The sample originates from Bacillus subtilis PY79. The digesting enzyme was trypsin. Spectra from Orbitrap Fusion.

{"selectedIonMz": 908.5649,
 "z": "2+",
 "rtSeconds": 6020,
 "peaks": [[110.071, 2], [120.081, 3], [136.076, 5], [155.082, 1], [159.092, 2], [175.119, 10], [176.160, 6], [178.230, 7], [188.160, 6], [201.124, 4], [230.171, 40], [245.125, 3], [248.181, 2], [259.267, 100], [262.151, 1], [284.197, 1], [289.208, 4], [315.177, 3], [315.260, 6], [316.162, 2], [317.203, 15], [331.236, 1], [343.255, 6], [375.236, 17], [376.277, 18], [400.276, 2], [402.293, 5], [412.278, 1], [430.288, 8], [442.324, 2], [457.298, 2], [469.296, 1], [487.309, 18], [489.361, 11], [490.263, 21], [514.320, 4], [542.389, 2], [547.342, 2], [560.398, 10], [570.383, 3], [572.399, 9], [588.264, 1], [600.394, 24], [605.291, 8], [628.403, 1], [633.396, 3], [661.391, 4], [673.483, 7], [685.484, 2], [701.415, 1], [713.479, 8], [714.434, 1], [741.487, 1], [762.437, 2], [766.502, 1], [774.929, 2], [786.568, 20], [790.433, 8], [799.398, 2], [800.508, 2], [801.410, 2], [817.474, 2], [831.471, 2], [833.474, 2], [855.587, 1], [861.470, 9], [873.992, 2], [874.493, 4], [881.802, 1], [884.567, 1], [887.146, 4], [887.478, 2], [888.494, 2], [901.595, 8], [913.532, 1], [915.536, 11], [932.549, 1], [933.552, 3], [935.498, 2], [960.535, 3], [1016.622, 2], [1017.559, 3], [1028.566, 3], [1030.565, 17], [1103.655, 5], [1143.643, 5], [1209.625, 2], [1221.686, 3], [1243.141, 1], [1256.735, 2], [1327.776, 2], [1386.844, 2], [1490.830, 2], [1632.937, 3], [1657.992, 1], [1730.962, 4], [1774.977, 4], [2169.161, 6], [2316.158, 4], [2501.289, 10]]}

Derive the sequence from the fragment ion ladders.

The precursor is at m/z 908.5649, its charge is 2+, and its neutral mass is 1815.115 Da.

Reading from the C-terminal end, the y series starts at water plus a proton (19.018):
y1 376.277: +357.259 = K(+229.16)
y2 489.361: +113.084 = L/I
y3 560.398: +71.037 = A
y4 673.483: +113.085 = L/I
y5 786.568: +113.085 = L/I
y6 901.595: +115.027 = maybe D
y7 1016.622: +115.027 = D
y8 1103.655: +87.033 = S
y? 1386.844: +283.189 = a gap, left open
How far from the last y ion to MH+? 429.28 = a gap, perhaps L/I + S, or T + V, after taking off the terminal +229.16

b series, read from the N-terminus, beginning at a proton (1.007):
b1 317.203: +316.196 = S with the terminal +229.16
b2 430.288: +113.085 = L/I
b3 487.309: +57.021 = G
b4 600.394: +113.085 = L/I
b5 713.479: +113.085 = L/I
b6 800.508: +87.029 = S
b7 915.536: +115.028 = D
b8 1030.565: +115.029 = maybe D
b9 1143.643: +113.078 = L/I
b10 1256.735: +113.092 = L/I
b11 1327.776: +71.041 = A
Step from the final b ion to the whole peptide (MH+ - H2O): 470.34 = a gap, perhaps K(+229.16) + L/I

Combined: (+229.16)-SLGLLSD[gap 115.029]LLALK(+229.16). These steps give only the mass of each gap. Leu and Ile weigh the same, so both are written L.

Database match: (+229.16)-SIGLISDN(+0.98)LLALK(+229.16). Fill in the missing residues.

The gap of 115.029 is N(+0.98), calculated 115.027.
Calculated mass 1815.112 Da; observed 1815.115 Da.

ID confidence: secure
Fragment assignments: {"whole tag": 230.171, "int IGL": 284.197, "a1": 289.208, "b1": 317.203, "y1": 376.277, "a2": 402.293, "b2-H2O": 412.278, "b2": 430.288, "b3-H2O": 469.296, "b3": 487.309, "y2": 489.361, "y3-H2O": 542.389, "y3": 560.398, "a4": 572.399, "b4": 600.394, "y4": 673.483, "a5": 685.484, "b5": 713.479, "y5": 786.568, "b6": 800.508, "y6-NH3": 884.567, "y6": 901.595, "b7": 915.536, "y7": 1016.622, "b8": 1030.565, "y8": 1103.655, "b9": 1143.643, "b10": 1256.735, "b11": 1327.776, "y11": 1386.844}